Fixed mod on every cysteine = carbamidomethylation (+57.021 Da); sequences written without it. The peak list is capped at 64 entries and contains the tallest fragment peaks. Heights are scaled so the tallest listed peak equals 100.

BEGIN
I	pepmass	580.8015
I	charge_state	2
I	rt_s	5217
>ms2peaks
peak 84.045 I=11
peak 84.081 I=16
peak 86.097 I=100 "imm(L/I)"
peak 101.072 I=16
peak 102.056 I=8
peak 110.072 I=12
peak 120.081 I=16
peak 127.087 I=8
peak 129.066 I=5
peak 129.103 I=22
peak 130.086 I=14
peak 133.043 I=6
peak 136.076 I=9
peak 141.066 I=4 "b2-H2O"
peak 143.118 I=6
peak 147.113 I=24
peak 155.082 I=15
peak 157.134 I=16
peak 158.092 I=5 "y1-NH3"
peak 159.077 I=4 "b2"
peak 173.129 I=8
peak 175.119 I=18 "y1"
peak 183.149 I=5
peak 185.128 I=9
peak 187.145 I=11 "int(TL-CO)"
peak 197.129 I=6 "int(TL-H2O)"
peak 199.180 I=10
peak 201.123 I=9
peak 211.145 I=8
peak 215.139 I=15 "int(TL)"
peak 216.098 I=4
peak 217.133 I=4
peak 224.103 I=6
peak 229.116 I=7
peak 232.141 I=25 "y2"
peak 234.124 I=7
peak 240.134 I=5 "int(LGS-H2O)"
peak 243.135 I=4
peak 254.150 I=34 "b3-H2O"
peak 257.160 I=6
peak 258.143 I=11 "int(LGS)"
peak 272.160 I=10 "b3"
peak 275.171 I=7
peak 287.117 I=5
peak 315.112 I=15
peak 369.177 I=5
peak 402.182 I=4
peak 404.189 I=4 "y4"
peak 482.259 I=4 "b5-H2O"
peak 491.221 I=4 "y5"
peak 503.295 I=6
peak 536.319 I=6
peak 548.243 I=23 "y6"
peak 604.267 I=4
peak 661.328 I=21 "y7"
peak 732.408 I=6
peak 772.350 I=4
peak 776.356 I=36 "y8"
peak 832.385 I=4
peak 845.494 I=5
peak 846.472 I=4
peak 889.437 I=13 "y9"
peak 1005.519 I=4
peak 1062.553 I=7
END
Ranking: {"GTLIDLGSGDGR": "almost certain"}
PTMs: none; Theoretical neutral mass: 1159.5833 Da; Precursor mass error: +4.4 ppm; From protein: ATP synthase subunit C lysine N-methyltransferase (Y39A1A.21, Q9XX11); Species: Caenorhabditis elegans; Precursor neutral mass: 1159.588 Da; Order not shown by the fragments: G1-T2, G9-D10

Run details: Organisms in this study: Caenorhabditis elegans and Homo sapiens. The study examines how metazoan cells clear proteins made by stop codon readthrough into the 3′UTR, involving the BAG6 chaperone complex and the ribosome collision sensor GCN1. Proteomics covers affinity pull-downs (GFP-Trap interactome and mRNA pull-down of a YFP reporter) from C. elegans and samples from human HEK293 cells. The enzyme used for digestion was trypsin. Tandem mass spectra were obtained on Q Exactive HF by means of HCD fragmentation.